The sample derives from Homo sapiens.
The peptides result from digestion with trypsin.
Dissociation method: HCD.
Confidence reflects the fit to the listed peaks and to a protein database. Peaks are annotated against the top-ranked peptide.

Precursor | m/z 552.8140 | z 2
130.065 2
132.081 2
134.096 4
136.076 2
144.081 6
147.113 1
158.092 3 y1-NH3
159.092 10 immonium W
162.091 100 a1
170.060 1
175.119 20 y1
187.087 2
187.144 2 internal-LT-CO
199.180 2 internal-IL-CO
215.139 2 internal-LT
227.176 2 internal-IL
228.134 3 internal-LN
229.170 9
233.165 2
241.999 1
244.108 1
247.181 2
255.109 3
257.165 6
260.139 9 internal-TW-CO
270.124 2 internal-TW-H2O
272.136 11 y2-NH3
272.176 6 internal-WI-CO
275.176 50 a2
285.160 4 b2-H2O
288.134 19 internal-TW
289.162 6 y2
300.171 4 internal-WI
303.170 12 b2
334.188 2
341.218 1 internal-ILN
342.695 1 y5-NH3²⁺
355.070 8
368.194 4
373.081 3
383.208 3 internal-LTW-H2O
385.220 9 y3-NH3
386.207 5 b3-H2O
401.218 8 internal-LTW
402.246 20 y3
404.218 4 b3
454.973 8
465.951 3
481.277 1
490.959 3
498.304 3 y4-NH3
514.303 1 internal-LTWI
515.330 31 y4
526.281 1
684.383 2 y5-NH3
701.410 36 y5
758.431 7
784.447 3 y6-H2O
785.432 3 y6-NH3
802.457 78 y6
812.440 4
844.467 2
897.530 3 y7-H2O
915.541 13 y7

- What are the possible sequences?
  - [Acetyl]-FLTWILNR	99%

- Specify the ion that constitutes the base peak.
  Identity of m/z 162.091: a1 - the first residue (F), charge 1+, minus CO.